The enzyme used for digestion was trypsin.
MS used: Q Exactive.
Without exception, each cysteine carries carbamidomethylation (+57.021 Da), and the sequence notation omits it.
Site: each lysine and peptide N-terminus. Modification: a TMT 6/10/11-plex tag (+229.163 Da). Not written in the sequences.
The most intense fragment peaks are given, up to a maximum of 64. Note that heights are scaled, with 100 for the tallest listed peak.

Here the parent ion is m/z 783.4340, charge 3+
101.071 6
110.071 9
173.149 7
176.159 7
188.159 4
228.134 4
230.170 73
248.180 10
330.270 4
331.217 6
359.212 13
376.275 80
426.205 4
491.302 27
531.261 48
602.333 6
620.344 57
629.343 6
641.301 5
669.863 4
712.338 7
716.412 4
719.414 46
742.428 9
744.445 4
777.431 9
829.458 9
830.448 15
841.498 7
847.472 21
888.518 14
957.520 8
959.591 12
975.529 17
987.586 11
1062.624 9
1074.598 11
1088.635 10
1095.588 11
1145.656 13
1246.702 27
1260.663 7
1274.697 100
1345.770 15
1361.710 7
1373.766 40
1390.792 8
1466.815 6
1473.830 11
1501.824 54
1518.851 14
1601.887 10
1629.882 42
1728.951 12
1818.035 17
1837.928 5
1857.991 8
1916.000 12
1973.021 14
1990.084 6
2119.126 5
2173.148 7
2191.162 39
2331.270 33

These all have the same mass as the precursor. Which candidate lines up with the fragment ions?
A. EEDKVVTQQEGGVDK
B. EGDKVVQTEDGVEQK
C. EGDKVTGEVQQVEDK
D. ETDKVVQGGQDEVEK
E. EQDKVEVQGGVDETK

C.

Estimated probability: 99%
Fragment assignments:
* 1274.697 = b8
* 376.275 = y1
* 230.170 = whole tag
* 620.344 = y3
* 1501.824 = b10
* 531.261 = b3
* 719.414 = y4
* 1629.882 = b11
* 1373.766 = b9
* 1246.702 = a8
* 491.302 = y2
* 847.472 = y5
* 1818.035 = y12
* 975.529 = y6
* 830.448 = y5-NH3
* 1345.770 = a9
* 1973.021 = b14
* 888.518 = b4
* 359.212 = b1
* 1145.656 = b7
* 959.591 = a5
* 1728.951 = b12
* 987.586 = b5
* 1074.598 = y7
* 1473.830 = a10
* 1088.635 = b6
* 1601.887 = a11
* 777.431 = prec-H2O(3+)
* 829.458 = y5-H2O
* 1857.991 = b13
* 957.520 = y6-H2O
* 1260.663 = y9
* 1361.710 = y10
* 629.343 = b8-NH3(2+)
* 1990.084 = y14
* 602.333 = y3-H2O
* 101.071 = Imm-Q
* 331.217 = a1
* 228.134 = internal VQ